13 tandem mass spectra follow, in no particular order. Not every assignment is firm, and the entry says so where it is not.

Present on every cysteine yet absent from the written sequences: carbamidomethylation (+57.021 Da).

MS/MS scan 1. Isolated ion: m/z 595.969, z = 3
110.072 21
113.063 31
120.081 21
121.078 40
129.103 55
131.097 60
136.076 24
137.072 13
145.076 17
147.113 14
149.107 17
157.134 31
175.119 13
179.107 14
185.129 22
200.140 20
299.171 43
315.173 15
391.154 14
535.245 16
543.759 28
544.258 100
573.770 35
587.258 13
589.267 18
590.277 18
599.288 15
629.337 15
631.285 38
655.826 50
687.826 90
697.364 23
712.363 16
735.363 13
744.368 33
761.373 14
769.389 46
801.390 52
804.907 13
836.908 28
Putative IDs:
1. LANILDNEAPRQEM[Oxidation]R | 0.99
Protein's organism: Arabidopsis thaliana
Residues the ladder does not order: N7-P10, R11-M14
Peak annotations: 175.12 -> y1 | 735.36 -> y5 | 573.77 -> y9++ | 631.29 -> y10++ | 687.83 -> y11++ | 744.37 -> y12++ | 801.39 -> y13++ | 836.91 -> y14++ | 185.13 -> b2 | 299.17 -> b3 | 599.29 -> y10-CH4SO++ | 655.83 -> y11-CH4SO++ | 712.36 -> y12-CH4SO++ | 769.39 -> y13-CH4SO++ | 804.91 -> y14-CH4SO++ | 157.13 -> a2

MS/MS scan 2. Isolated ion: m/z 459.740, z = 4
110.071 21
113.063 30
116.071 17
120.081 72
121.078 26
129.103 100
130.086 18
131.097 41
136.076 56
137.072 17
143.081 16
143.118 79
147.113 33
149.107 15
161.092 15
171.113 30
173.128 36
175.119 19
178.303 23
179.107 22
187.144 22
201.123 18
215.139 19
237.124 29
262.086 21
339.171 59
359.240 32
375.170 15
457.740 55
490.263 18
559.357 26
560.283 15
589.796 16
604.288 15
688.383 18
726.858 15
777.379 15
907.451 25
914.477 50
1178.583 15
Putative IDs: unidentified

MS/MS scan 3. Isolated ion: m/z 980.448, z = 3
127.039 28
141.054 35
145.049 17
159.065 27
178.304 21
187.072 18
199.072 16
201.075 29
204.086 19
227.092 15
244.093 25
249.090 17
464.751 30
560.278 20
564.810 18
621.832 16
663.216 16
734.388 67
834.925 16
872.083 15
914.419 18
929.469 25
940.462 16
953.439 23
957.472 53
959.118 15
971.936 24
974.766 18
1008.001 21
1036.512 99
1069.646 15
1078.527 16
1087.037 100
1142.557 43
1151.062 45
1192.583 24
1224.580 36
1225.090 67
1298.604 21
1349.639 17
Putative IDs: none found

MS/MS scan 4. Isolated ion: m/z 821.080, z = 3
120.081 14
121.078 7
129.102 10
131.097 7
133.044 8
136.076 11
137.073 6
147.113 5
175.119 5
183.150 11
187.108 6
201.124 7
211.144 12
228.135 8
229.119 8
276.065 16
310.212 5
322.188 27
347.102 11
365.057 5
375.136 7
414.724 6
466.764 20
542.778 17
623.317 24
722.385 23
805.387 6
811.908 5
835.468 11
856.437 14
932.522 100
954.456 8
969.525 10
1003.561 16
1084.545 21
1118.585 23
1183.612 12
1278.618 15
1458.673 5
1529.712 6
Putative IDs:
1. AANGPM[Oxidation]KGILDVCDAPLVSVDFR | 0.99
Protein's organism: Arabidopsis thaliana
Residues the ladder does not order: A1-I9, S19-D21
Peak annotations: 175.12 -> y1 | 322.19 -> y2 | 623.32 -> y5 | 722.39 -> y6 | 835.47 -> y7 | 932.52 -> y8 | 466.76 -> y8++ | 1003.56 -> y9 | 1118.59 -> y10 | 1278.62 -> y11 | 856.44 -> b9 | 969.53 -> b10 | 1084.55 -> b11 | 542.78 -> b11++ | 1183.61 -> b12 | 1458.67 -> b14 | 1529.71 -> b15 | 183.15 -> internal PL-CO | 187.11 -> internal VS | 201.12 -> internal LD-CO | 211.14 -> internal PL | 229.12 -> internal LD | 276.07 -> internal CD | 310.21 -> internal PLV | 347.10 -> internal CDA | 375.14 -> internal DVC | 120.08 -> imm F | 133.04 -> imm C(cam)

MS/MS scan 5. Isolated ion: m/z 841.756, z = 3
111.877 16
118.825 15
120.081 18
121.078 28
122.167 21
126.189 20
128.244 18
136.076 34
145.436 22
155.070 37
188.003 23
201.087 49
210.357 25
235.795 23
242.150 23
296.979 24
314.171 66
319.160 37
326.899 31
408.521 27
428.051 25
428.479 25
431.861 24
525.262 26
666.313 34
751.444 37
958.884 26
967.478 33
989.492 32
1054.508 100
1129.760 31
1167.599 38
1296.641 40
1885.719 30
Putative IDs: none found

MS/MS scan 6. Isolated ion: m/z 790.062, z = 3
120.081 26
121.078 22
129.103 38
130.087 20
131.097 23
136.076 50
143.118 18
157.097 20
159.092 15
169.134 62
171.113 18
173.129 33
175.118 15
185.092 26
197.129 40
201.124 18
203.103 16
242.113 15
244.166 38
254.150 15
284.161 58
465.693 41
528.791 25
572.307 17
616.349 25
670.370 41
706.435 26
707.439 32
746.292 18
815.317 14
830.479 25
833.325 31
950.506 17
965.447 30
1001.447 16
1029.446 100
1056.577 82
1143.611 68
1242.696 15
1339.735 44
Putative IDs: no confident match

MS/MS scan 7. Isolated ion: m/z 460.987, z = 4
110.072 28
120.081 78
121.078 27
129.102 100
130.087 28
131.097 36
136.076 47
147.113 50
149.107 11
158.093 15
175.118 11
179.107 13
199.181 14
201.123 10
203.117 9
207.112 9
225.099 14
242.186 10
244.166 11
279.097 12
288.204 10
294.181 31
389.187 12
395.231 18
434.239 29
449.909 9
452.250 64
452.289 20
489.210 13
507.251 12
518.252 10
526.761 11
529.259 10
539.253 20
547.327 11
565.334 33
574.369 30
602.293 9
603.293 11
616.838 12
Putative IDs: no confident match

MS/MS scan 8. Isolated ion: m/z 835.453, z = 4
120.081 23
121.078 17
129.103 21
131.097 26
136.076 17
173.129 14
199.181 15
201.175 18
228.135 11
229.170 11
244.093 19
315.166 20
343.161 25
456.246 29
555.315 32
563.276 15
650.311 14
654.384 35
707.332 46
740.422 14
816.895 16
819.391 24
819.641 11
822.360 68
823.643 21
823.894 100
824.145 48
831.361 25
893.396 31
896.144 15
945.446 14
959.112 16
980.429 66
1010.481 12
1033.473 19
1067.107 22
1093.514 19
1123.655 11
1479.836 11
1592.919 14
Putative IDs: not identified

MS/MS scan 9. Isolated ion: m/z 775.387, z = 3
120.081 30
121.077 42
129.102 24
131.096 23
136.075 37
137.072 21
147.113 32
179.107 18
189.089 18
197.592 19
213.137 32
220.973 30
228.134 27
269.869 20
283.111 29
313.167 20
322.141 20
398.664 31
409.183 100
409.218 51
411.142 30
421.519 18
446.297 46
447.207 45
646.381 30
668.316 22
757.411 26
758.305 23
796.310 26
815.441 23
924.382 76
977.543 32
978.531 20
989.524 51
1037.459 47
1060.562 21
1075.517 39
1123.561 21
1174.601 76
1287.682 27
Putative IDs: no confident match

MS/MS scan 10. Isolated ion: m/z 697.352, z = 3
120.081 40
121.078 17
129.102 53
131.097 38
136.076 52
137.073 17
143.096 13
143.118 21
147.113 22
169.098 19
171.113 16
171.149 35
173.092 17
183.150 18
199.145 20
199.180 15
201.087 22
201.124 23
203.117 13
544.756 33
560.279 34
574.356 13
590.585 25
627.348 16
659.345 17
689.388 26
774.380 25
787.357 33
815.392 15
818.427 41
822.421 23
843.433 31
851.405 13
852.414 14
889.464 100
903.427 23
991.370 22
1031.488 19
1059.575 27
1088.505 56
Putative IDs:
1. LRVEEM[Oxidation]EQGIAEDVSVAAK | 0.99
Protein's organism: Arabidopsis thaliana
Residues the ladder does not order: L1-E5, V14-A18
Peak annotations: 147.11 -> y1 | 574.36 -> y6 | 689.39 -> y7 | 818.43 -> y8 | 889.46 -> y9 | 1059.58 -> y11 | 627.35 -> b5 | 774.38 -> b6 | 903.43 -> b7 | 1031.49 -> b8 | 1088.51 -> b9 | 544.76 -> b9++ | 129.10 -> y1-H2O | 201.12 -> y2-NH3 | 143.12 -> internal GI-CO | 171.11 -> internal GI | 173.09 -> internal AE-CO | 201.09 -> internal AE

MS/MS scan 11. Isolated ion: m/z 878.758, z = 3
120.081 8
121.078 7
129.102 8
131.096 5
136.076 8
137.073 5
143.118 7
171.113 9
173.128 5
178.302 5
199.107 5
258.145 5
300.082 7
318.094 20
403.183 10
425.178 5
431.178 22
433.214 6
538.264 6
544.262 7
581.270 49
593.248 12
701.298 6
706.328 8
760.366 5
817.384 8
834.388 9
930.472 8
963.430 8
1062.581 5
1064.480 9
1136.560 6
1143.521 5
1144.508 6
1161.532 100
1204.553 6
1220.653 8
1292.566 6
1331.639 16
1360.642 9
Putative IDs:
1. DSDIIGSQIM[Oxidation]GAVGIPTEQLCSGNR | 0.99
Protein's organism: Arabidopsis thaliana
Residues the ladder does not order: D1-D3, G6-A12, S22-R25
Peak annotations: 433.21 -> y4 | 593.25 -> y5 | 706.33 -> y6 | 834.39 -> y7 | 963.43 -> y8 | 1064.48 -> y9 | 1161.53 -> y10 | 581.27 -> y10++ | 1331.64 -> y12 | 318.09 -> b3 | 431.18 -> b4 | 544.26 -> b5 | 1204.55 -> b12 | 1360.64 -> b14 | 1143.52 -> y10-H2O | 1144.51 -> y10-NH3 | 300.08 -> b3-H2O | 403.18 -> a4 | 143.12 -> internal IG-CO | 171.11 -> internal IG | 199.11 -> internal PT | 258.15 -> internal IGS

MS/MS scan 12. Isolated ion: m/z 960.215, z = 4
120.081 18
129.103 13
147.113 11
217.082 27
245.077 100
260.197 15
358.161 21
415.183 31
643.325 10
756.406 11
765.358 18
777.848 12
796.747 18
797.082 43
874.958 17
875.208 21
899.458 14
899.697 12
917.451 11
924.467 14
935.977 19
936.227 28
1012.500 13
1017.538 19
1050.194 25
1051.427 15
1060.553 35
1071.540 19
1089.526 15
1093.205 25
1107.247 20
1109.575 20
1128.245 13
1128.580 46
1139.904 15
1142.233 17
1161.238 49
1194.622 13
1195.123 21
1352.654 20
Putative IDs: none found

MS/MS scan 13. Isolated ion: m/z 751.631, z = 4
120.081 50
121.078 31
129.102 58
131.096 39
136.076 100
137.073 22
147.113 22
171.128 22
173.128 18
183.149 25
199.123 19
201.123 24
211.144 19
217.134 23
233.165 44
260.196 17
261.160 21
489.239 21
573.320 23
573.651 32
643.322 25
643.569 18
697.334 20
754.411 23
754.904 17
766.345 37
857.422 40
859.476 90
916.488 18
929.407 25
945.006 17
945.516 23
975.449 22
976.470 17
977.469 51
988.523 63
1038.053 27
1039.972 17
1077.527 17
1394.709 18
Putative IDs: no peptide assigned

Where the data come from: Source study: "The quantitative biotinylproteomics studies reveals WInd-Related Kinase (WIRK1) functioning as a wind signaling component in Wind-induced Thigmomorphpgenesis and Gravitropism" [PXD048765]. The origin of the sample is Arabidopsis thaliana. Arabidopsis transgenic plants expressing TurboID alone or fused to MKK1 or MKK2 were grown with biotin and estradiol, given a short wind treatment, and analysed by proximity-labeling biotinylproteomics with 15N/14N metabolic labeling. The aim was to find proteins near MKK1 and MKK2 in wind force signaling. Aerial tissue urea extraction, streptavidin enrichment of biotinylproteins, SDS-PAGE in-gel trypsin digestion, streptavidin enrichment of biotinylpeptides, C18 nanoLC, Orbitrap Fusion Lumos, HCD, data-dependent acquisition. Measured on Orbitrap Fusion Lumos.